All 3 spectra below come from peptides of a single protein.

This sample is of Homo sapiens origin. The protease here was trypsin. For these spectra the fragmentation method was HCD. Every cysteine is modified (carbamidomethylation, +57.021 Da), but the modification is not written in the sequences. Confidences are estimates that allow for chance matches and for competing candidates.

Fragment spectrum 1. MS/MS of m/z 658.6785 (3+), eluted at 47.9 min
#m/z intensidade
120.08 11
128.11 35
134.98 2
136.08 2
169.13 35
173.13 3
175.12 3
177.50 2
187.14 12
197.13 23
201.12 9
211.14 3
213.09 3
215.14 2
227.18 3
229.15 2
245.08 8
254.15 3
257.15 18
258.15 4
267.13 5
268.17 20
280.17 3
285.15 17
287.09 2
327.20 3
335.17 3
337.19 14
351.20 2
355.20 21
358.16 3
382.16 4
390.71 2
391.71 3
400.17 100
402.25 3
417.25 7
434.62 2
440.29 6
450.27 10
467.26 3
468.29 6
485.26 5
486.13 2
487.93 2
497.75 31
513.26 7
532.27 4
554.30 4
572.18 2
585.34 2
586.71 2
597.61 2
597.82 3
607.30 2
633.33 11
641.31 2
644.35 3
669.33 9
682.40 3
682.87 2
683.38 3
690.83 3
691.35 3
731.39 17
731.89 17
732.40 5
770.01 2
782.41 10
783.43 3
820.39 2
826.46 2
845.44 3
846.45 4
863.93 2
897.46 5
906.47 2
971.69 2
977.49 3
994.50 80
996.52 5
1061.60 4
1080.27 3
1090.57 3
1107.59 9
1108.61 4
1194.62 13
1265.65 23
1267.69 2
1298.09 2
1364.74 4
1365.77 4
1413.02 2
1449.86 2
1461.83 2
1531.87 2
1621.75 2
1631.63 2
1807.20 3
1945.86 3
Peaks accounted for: b3 400.17 | y8 994.50 | a1 128.11 | int. PV-CO 169.13 | y8 2+ 497.75 | y11 1265.65 | int. PV 197.13 | int. PVAS 355.20 | int. PVA 268.17 | a2 257.15 | y13 2+ isotope 731.89 | y13 2+ 731.39 | b2 285.15 | y10 1194.62 | y11 2+ 633.33 | y6 782.41 | y5 669.33 | y9 1107.59 | int. SL 201.12 | int. ED 245.08 | y3 417.25 | b4 513.26 | int. PVASL 468.29 | a4 485.26 | y7 897.46 | b2-H2O 267.13 | int. VAS 258.15 | y4 532.27 | y12 1364.74 | b3-H2O 382.16 | y9 2+ 554.30 | int. PD 213.09 | int. IP 211.14 | y5 2+ 335.17 | y10 2+ 597.82 | b6-H2O 691.35 | y1 175.12 | int. EDI 358.16 | y15 2+ 845.44 | y6 2+ 391.71 | int. SL-CO 173.13 | y9-NH3 1090.57 | y12 2+ 682.87
Candidate peptides:
1) (ac)-LEDIPVASLPDLHDIER (99%)

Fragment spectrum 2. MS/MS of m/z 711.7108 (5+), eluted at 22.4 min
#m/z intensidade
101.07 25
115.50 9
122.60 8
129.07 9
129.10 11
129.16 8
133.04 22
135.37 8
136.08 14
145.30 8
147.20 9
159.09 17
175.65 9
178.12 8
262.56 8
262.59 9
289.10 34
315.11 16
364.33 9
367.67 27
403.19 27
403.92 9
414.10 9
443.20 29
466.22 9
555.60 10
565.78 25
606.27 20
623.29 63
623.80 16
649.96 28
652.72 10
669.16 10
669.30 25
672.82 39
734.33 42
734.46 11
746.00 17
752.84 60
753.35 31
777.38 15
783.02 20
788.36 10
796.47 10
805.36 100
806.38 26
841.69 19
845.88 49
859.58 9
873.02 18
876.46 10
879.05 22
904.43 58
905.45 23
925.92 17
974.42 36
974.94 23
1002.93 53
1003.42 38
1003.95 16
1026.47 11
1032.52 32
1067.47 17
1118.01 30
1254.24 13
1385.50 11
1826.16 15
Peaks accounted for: b7 805.36 | y11 2+ 623.29 | y13 2+ 752.84 | b8 904.43 | y17 2+ 1002.93 | y14 2+ 845.88 | b6 734.33 | y12 2+ 672.82 | y16 2+ 974.42 | int. QC 289.10 | b4 443.20 | y16 3+ 649.96 | b6 2+ 367.67 | b7 2+ 403.19 | y10 2+ 565.78 | immonium Q 101.07 | immonium C(cam) 133.04 | b5 606.27 | y21 3+ 841.69 | y18 2+ 1067.47 | immonium W 159.09 | int. GPC 315.11 | immonium Y 136.08 | y8 2+ 466.22
Candidate peptides:
1) RNGDYQAVQCQTEGPCWCVDAQGKEM(ox)HGTR (99%)

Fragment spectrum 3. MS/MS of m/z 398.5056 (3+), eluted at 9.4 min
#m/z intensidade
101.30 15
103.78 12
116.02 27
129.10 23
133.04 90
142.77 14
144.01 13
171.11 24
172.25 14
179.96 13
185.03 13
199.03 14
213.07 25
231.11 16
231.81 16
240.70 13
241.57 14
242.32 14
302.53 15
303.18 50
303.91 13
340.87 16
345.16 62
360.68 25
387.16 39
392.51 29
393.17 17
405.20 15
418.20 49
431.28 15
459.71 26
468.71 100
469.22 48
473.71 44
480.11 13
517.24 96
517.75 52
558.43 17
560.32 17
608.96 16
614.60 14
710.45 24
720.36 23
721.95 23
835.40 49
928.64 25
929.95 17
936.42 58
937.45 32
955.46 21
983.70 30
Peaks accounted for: y7 2+ 468.71 | y8 2+ 517.24 | a1 133.04 | y8 3+ 345.16 | y7 936.42 | y2 303.18 | y6 2+ 418.20 | y6 835.40 | p-H2O 3+ 392.51 | y7-H2O 2+ 459.71 | y5 2+ 360.68 | y5 720.36 | y4 560.32 | y3 431.28
Candidate peptides:
1) CPTDCEKQR (99%)

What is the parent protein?
Thyroglobulin (TG, P01266).